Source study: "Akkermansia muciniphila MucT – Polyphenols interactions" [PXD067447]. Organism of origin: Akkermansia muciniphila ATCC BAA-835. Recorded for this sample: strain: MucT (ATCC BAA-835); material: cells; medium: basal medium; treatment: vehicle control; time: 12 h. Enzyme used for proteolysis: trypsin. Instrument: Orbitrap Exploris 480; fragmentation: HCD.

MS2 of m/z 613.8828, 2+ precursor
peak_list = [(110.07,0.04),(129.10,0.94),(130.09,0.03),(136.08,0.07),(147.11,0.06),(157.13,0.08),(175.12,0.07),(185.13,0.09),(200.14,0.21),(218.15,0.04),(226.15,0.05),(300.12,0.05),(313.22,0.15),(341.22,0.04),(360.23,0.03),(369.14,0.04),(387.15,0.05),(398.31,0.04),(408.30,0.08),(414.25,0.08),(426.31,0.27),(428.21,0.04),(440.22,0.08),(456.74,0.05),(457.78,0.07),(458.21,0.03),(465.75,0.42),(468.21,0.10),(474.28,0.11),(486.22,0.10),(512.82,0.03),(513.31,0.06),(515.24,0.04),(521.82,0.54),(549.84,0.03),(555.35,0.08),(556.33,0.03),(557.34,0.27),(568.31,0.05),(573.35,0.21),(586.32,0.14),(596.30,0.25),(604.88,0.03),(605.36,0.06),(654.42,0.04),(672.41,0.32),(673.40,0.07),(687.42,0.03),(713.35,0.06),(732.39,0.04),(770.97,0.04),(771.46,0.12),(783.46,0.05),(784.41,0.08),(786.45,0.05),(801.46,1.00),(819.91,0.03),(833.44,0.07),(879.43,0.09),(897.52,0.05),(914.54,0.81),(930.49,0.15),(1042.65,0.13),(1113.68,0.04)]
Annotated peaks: 147.11 is y1+ +K, 360.23 is y3+ +RG, 474.28 is y4+ +N, 573.35 is y5+ +V, 672.41 is y6+ +V, 801.46 is y7+ +E, 914.54 is y8+ +I, 457.78 is y8++, 1042.65 is y9+ +K, 521.82 is y9++, 1113.68 is y10+ +A, 557.34 is y10++, 185.13 is b2+ +IA, 313.22 is b3+ +K, 426.31 is b4+ +I, 555.35 is b5+ +E, 654.42 is b6+ +V, 129.10 is y1-H2O+, 130.09 is y1-NH3+, 556.33 is y5-NH3+, 897.52 is y8-NH3+, 513.31 is y9-NH3++, 408.30 is b4-H2O+, 157.13 is a2+, 398.31 is a4+, 604.88 is prec-H2O++, 605.36 is prec-NH3++, 200.14 is int. AK
Peptide call: IAKIEVVNRGK (99%)
Monoisotopic mass: 1225.7507 Da
Intensity explained: 68%
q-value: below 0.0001
Neutral mass: 1225.751 Da